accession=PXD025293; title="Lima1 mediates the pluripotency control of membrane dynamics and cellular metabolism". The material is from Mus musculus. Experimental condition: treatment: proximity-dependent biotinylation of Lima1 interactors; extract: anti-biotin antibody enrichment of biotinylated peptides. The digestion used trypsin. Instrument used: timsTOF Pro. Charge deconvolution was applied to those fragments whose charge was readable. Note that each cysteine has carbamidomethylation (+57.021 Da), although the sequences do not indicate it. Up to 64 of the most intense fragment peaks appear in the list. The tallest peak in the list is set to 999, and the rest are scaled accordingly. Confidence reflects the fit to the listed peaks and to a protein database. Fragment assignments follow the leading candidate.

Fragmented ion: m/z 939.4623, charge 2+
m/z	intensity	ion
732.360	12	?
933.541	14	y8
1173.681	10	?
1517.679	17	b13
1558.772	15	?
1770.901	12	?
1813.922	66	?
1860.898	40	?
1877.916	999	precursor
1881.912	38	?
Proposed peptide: YGM(+15.99)NPHQTPAQLYTLK, 0.60
Precursor neutral mass: 1876.910 Da